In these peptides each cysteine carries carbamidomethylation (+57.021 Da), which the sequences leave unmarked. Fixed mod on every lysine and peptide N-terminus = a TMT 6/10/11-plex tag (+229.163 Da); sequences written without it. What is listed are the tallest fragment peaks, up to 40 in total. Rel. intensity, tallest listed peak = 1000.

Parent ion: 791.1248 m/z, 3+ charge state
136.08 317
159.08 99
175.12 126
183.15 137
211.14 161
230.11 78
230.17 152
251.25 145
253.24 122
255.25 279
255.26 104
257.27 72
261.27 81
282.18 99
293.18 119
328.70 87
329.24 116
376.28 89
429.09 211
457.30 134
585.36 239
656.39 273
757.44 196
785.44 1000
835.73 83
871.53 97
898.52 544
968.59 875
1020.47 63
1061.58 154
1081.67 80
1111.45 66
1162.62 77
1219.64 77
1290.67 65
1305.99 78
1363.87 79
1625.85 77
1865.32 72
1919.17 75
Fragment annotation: y(1) +R 175.12; y(8) 871.53; y(9) +P 968.59; y(10) +L 1081.67; b(1) +V 329.24; b(2) +Q 457.30; b(3) +Q 585.36; b(4) +A 656.39; b(5) +E 785.44; b(6) +L 898.52; b(7) +Y 1061.58; b(8) +T 1162.62; b(9) +G 1219.64; b(10) +A 1290.67; a(5) 757.44; int TG 159.08; int LP-CO 183.15; int LP 211.14; int QT 230.11; int ALP 282.18; immonium Y 136.08; whole tag 230.17
Potential peptides:
  VQQAELYTGALPLAQTVALR (prob. 99%)
Chemical formula: C104[13C]4H180N27[15N]O31; Monoisotopic mass: 2370.3474 Da

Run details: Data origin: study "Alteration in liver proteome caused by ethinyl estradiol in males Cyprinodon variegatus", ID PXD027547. Sample species: Cyprinodon variegatus. Protein cleavage by trypsin. The measurements were made on LTQ Orbitrap Elite.